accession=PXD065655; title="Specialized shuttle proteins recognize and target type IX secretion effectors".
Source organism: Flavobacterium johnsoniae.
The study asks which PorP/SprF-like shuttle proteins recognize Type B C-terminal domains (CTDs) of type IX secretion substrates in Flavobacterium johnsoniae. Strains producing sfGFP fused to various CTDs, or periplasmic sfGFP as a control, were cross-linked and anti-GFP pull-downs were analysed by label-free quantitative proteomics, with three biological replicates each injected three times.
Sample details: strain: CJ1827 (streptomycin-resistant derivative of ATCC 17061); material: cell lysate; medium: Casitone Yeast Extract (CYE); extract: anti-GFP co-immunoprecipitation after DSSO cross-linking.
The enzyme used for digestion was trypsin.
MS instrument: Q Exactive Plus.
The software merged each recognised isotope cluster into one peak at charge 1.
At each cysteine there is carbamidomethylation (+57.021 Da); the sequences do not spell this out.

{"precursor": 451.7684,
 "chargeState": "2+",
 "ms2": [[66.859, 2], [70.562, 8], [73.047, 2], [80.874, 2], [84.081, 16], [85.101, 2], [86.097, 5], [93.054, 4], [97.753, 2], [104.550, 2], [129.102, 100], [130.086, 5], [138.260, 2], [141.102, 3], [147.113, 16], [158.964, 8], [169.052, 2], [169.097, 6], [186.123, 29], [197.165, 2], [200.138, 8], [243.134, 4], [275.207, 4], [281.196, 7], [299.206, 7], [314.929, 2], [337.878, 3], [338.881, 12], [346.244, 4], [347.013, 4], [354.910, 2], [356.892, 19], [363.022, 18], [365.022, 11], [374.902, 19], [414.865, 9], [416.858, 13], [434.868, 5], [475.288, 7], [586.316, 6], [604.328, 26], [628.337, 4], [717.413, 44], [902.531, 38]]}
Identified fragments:
ion	m/z
Imm-K-NH3	84.08
Imm-L/I	86.10
y1-H2O	129.10
y1-NH3	130.09
y1	147.11
b2-NH3	169.10
b2	186.12
y2	275.21
b3-H2O	281.20
b3	299.21
y3	346.24
y4	475.29
y5-H2O	586.32
y5	604.33
y6	717.41
precursor	902.53
Peptide: GKIEEAKK - secure
Mods: none | Chemical formula: C39H71N11O13 | Theoretical neutral mass: 901.5233 Da | Mass error: -1.1 ppm | Explained intensity: 65% | From protein: Tetratricopeptide repeat-containing protein (SAMN05444388_105333, A0A1M5PDG3) | Protein positions: 245-252 | Observed mass: 901.522 Da